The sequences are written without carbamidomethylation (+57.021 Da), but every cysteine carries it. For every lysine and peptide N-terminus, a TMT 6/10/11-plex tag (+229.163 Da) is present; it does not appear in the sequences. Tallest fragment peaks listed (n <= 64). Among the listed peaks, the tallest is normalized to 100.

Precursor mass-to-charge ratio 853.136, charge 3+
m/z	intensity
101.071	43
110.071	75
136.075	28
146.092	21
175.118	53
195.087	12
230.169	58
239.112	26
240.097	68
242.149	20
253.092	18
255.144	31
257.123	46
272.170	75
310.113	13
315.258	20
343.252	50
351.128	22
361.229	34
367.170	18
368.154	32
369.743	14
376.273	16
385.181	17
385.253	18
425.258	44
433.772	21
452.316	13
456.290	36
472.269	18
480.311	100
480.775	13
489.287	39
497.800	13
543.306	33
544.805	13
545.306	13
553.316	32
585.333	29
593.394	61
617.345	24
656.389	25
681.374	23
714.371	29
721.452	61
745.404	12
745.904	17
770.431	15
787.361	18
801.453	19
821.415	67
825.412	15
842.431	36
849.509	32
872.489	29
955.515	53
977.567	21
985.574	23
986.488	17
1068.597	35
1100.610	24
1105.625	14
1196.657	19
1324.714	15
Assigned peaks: 175.12 (y1 +R), 272.17 (y2 +P), 385.25 (y3 +L), 456.29 (y4 +A), 585.33 (y5 +E), 714.37 (y6 +E), 842.43 (y7 +Q), 955.52 (y8 +L), 1068.60 (y9 +L), 1196.66 (y10 +Q), 1324.71 (y11 +Q), 343.25 (b1 +I), 480.31 (b2 +H), 593.39 (b3 +L), 721.45 (b4 +Q), 361.23 (b4²⁺), 849.51 (b5 +Q), 425.26 (b5²⁺), 977.57 (b6 +Q), 489.29 (b6²⁺), 1105.63 (b7 +Q), 553.32 (b7²⁺), 617.35 (b8²⁺ +Q), 681.37 (b9²⁺ +Q), 745.40 (b10²⁺ +Q), 255.14 (y2-NH3), 825.41 (y7-NH3), 480.78 (b6-NH3²⁺), 544.81 (b7-NH3²⁺), 315.26 (a1), 452.32 (a2), 242.15 (int. LQ), 257.12 (int. QQ), 385.18 (int. QQQ), 101.07 (Imm-Q), 110.07 (Imm-H), 230.17 (intact tag), 545.31 (b7-NH3²⁺ M+1), 745.90 (b10²⁺ M+1)
Best match: IHLQQQQQQQLLQEEALPR [99%]
Modified residues: only the fixed ones
Intensity explained: 69%
Bond coverage: 18 of 18
Neutral mass: 2556.386 Da

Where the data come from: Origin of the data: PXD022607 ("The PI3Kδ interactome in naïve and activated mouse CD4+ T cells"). The sample was sourced from Mus musculus. Proteolysis was carried out with trypsin. The peptide ions were fragmented by HCD; the mass spectrometer was Q Exactive Plus.